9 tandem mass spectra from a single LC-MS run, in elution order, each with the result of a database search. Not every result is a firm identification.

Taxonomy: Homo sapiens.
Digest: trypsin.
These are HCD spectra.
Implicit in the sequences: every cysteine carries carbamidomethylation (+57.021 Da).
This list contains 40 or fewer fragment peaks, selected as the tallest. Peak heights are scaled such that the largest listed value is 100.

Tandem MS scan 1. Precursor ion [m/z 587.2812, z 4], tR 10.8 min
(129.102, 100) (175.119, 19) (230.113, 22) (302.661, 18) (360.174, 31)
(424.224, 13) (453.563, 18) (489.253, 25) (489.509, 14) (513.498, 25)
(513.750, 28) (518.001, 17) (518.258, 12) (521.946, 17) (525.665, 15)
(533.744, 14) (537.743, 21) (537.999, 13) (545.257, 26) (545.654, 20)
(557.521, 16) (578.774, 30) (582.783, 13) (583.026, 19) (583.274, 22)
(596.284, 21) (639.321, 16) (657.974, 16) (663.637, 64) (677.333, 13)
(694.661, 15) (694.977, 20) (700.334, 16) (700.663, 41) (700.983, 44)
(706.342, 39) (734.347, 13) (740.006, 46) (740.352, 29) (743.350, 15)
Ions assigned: 175.12 -> y1+ | 302.66 -> y5++ | 360.17 -> y6++ | 537.74 -> y9++ | 453.56 -> y11+++ | 596.28 -> y15+++ | 663.64 -> y17+++ | 740.01 -> y19+++ | 582.78 -> precursor-H2O++++ | 583.03 -> precursor-NH3++++ | 583.27 -> precursor-NH3++++ isotope
Rank 1: KTQSN[Deamidated]NAENKRPEEDRESGR
Match confidence: speculative, 25%
Runners-up: KTQSNN[Deamidated]AENKRPEEDRESGR, speculative, 25%; KTQSNNAEN[Deamidated]KRPEEDRESGR, speculative, 20%; KTQ[Deamidated]SNNAENKRPEEDRESGR, speculative, 15%
These differ only in where the modification sits.
From protein: Serine/threonine-protein kinase MARK2 (MARK2, Q7KZI7) | Location: 426-445 | Protein's organism: Homo sapiens | Measured neutral mass: 2345.096 Da

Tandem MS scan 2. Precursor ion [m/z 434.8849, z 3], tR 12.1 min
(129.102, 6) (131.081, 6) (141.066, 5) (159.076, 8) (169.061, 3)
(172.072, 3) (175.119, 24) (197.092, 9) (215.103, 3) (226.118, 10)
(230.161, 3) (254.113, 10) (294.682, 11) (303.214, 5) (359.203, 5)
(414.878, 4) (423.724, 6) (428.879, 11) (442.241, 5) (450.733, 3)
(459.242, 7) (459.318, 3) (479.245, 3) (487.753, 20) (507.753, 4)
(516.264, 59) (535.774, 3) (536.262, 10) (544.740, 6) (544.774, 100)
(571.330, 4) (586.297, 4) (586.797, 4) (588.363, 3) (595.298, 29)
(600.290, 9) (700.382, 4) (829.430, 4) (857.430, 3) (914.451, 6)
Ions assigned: 175.12 -> y1+ | 303.21 -> y2+ | 459.32 -> y3+ | 230.16 -> y3++ | 588.36 -> y4+ | 294.68 -> y4++ | 359.20 -> y5++ | 423.72 -> y6++ | 459.24 -> y7++ | 487.75 -> y8++ | 516.26 -> y9++ | 544.77 -> y10++ | 595.30 -> y11++ | 215.10 -> b2+ | 571.33 -> y4-NH3+ | 450.73 -> y7-NH3++ | 479.25 -> y8-NH3++ | 507.75 -> y9-NH3++ | 535.77 -> y10-H2O++ | 536.26 -> y10-NH3++ | 586.30 -> y11-H2O++ | 197.09 -> b2-H2O+ | 254.11 -> b3-H2O+ | 428.88 -> precursor-H2O+++ | 131.08 -> internal TG-CO | 141.07 -> internal TG-H2O | 159.08 -> internal TG | 172.07 -> internal GGG | 586.80 -> y11-H2O++ isotope
Rank 1: [Acetyl]-ATGGGAEEERKR
Match confidence: firm, 99%
Error: +0.4 ppm | Matched intensity: 86% | Backbone bonds with an ion: 11 of 11 | From protein: Zinc finger CCHC domain-containing protein 3 (ZCCHC3, Q9NUD5) | Location: 2-13 | Protein's organism: Homo sapiens | Measured neutral mass: 1301.633 Da

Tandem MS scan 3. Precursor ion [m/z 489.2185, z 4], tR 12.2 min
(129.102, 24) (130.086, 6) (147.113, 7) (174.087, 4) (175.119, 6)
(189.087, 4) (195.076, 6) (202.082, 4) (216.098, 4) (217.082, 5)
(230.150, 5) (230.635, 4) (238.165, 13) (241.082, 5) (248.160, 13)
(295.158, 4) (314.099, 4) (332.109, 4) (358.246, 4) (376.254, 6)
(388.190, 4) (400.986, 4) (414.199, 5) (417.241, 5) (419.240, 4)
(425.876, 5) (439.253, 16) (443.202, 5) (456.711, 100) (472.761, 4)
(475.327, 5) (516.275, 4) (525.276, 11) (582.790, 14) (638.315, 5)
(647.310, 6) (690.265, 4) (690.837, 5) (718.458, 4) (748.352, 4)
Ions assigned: 147.11 -> y1+ | 248.16 -> y2+ | 376.25 -> y3+ | 475.33 -> y4+ | 238.17 -> y4++ | 718.46 -> y6+ | 417.24 -> y7++ | 525.28 -> y9++ | 582.79 -> y10++ | 647.31 -> y11++ | 690.84 -> y12++ | 748.35 -> y13++ | 202.08 -> b2+ | 129.10 -> y1-H2O+ | 130.09 -> y1-NH3+ | 230.15 -> y2-H2O+ | 358.25 -> y3-H2O+ | 472.76 -> y8-H2O++ | 516.28 -> y9-H2O++ | 638.32 -> y11-H2O++ | 174.09 -> a2+ | 314.10 -> internal EDS-H2O | 332.11 -> internal EDS
Rank 1: NSQEDSEDSEDKDVKTK
Match confidence: firm, 99%
Error: +0.1 ppm | Matched intensity: 47% | Backbone bonds with an ion: 12 of 16 | From protein: Nuclear ubiquitous casein and cyclin-dependent kinase substrate 1 (NUCKS1, Q9H1E3) | Location: 53-69 | Protein's organism: Homo sapiens | Measured neutral mass: 1952.845 Da

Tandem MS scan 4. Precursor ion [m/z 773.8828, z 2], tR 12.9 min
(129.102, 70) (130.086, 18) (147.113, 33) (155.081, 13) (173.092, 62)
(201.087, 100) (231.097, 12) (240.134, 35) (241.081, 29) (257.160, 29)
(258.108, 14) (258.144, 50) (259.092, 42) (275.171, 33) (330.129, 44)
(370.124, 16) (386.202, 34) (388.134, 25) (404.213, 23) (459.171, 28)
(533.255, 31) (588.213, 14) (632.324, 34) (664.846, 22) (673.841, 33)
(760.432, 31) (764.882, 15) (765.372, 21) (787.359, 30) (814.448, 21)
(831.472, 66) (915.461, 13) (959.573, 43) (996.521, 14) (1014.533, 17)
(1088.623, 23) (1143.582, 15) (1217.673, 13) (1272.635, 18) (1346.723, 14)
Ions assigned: 147.11 -> y1+ | 275.17 -> y2+ | 404.21 -> y3+ | 533.26 -> y4+ | 632.32 -> y5+ | 673.84 -> y11++ | 201.09 -> b2+ | 330.13 -> b3+ | 459.17 -> b4+ | 588.21 -> b5+ | 129.10 -> y1-H2O+ | 130.09 -> y1-NH3+ | 257.16 -> y2-H2O+ | 258.14 -> y2-NH3+ | 386.20 -> y3-H2O+ | 173.09 -> a2+ | 764.88 -> precursor-H2O++ | 765.37 -> precursor-NH3++ | 231.10 -> internal EE-CO | 241.08 -> internal EE-H2O | 258.11 -> internal EQ | 259.09 -> internal EE | 370.12 -> internal EEE-H2O | 388.13 -> internal EEE
Rank 1: AEEEEKAKVEEQK
Match confidence: firm, 99%
Error: -0.8 ppm | Matched intensity: 68% | Backbone bonds with an ion: 9 of 12 | From protein: Caldesmon (CALD1, Q05682) | Location: 375-387 | Protein's organism: Homo sapiens | Measured neutral mass: 1545.751 Da

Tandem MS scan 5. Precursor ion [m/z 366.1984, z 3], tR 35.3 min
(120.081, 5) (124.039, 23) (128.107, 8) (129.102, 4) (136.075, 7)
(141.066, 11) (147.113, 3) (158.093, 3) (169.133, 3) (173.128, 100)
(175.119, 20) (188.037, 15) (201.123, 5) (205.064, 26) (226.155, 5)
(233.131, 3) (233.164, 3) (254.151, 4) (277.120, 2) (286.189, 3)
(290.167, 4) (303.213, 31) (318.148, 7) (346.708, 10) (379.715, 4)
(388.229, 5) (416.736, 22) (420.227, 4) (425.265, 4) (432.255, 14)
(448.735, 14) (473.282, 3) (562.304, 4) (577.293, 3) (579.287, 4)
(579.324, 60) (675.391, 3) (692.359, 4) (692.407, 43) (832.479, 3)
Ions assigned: 175.12 -> y1+ | 303.21 -> y2+ | 432.26 -> y3+ | 579.32 -> y4+ | 290.17 -> y4++ | 692.41 -> y5+ | 346.71 -> y5++ | 420.23 -> y6++ | 448.74 -> y7++ | 201.12 -> b2+ | 158.09 -> y1-NH3+ | 286.19 -> y2-NH3+ | 388.23 -> y6-CH4SO++ | 416.74 -> y7-CH4SO++ | 173.13 -> a2+ | 205.06 -> internal GM[Oxidation] | 277.12 -> internal FE | 318.15 -> internal LGM[Oxidation] | 120.08 -> immonium F
Rank 1: SLGM[Oxidation]IFEKR
Match confidence: firm, 99%
Error: -1.2 ppm | Matched intensity: 76% | Backbone bonds with an ion: 7 of 8 | From protein: Ornithine transcarbamylase, mitochondrial (OTC, P00480) | Location: 81-89 | Protein's organism: Homo sapiens | Measured neutral mass: 1095.573 Da

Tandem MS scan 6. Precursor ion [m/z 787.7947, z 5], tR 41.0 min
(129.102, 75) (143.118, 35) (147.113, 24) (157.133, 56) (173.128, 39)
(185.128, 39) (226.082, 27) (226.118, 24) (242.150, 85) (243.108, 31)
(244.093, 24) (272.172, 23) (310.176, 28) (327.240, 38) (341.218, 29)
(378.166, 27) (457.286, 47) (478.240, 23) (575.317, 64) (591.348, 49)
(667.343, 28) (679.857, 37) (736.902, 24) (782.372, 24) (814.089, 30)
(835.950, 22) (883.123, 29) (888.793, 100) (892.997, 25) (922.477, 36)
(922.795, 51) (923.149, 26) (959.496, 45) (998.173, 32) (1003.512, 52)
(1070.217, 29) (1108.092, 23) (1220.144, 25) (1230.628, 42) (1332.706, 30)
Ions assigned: 272.17 -> y2+ | 457.29 -> y4+ | 1230.63 -> y10+ | 679.86 -> y11++ | 835.95 -> y14++ | 1108.09 -> y19++ | 1220.14 -> y21++ | 1332.71 -> y23++ | 888.79 -> y23+++ | 922.48 -> y24+++ | 1003.51 -> y26+++ | 1070.22 -> y28+++ | 185.13 -> b2+ | 242.15 -> b3+ | 478.24 -> y8-NH3++ | 157.13 -> a2+
Rank 1: LAGIENQSLDQTPQSHSSEQIQAIKEEEEEKGKPR with an M+1 precursor
Match confidence: good, 90%
Matched intensity: 45% | Backbone bonds with an ion: 13 of 34 | From protein: cGMP-inhibited 3',5'-cyclic phosphodiesterase 3A (PDE3A, Q14432) | Location: 1096-1130 | Protein's organism: Homo sapiens | Measured neutral mass: 3933.937 Da (M+1 peak)

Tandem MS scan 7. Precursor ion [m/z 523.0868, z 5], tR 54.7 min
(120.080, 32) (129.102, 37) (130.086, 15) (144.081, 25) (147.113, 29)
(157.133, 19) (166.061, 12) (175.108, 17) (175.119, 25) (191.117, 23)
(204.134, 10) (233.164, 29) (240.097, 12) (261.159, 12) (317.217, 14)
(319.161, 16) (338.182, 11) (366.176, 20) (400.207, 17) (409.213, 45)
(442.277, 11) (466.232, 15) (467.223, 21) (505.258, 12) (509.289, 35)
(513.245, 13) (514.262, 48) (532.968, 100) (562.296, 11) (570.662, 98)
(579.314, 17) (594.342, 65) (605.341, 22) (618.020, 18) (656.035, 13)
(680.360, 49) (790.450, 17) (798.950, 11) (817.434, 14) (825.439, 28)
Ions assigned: 175.12 -> y1+ | 509.29 -> y13+++ | 798.95 -> y14++ | 532.97 -> y14+++ | 570.66 -> y15+++ | 594.34 -> y16+++ | 618.02 -> y17+++ | 656.04 -> y18+++ | 261.16 -> b2+ | 605.34 -> y10-NH3++ | 233.16 -> a2+ | 120.08 -> immonium F
Rank 1: FLEQQNAALAAEVNRLKGREPTR
Match confidence: good, 90%
Error: -0.5 ppm | Matched intensity: 44% | Backbone bonds with an ion: 8 of 22 | From protein: Desmin (DES, P17661) | Location: 128-150 | Protein's organism: Homo sapiens | Measured neutral mass: 2610.398 Da

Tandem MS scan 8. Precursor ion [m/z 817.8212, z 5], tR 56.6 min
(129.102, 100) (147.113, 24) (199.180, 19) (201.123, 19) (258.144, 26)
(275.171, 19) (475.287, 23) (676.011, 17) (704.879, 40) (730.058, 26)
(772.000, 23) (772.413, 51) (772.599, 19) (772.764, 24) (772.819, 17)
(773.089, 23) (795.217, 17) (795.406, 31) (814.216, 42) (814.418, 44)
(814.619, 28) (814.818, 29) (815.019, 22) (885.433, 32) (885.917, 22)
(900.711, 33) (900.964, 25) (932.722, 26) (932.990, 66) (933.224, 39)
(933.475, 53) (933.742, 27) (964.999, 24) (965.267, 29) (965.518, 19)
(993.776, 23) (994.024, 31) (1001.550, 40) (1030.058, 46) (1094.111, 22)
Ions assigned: 147.11 -> y1+ | 275.17 -> y2+ | 475.29 -> y4+ | 772.00 -> y34^5 | 676.01 -> b18+++ | 129.10 -> y1-H2O+ | 258.14 -> y2-NH3+ | 201.12 -> a2+ | 814.22 -> precursor-NH3^5 | 814.42 -> precursor-NH3^5 isotope | 814.62 -> precursor-NH3^5 2nd isotope | 814.82 -> precursor-NH3^5 3rd isotope
Rank 1: LDKENALDRAEQAEADKKAAEDRSKQLEDELVSLQK with an M+1 precursor
Match confidence: tentative, 50%
Measured neutral mass: 4084.070 Da (M+1 peak)

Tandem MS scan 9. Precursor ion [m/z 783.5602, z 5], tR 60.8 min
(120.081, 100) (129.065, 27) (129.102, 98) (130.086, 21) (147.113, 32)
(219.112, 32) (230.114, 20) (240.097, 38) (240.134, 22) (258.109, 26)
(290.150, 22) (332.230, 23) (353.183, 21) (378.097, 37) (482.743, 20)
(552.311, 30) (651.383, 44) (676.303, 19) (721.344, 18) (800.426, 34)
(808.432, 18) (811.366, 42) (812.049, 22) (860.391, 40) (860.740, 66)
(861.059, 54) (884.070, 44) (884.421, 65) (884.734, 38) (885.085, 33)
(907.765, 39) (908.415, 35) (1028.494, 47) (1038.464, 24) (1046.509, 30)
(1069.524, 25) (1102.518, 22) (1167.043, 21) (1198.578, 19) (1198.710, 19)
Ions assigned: 147.11 -> y1+ | 332.23 -> y3+ | 808.43 -> y7+ | 721.34 -> y12++ | 1038.46 -> y17++ | 811.37 -> y20+++ | 860.39 -> y21+++ | 884.07 -> y22+++ | 907.77 -> y23+++ | 258.11 -> b2+ | 129.10 -> y1-H2O+ | 130.09 -> y1-NH3+ | 240.10 -> b2-H2O+ | 353.18 -> b3-H2O+ | 552.31 -> b5-H2O+ | 651.38 -> b6-H2O+ | 230.11 -> a2+ | 219.11 -> internal FA | 290.15 -> internal FAA | 378.10 -> internal M[Oxidation]DD | 120.08 -> immonium F
Rank 1: EQLKAVM[Oxidation]DDFAAFVEKCCKADDKETCFAEEGKK
Match confidence: good, 90%
Error: -0.8 ppm | Matched intensity: 56% | Backbone bonds with an ion: 10 of 32 | From protein: Albumin (ALB, P02768) | Location: 566-598 | Protein's organism: Homo sapiens | Measured neutral mass: 3912.765 Da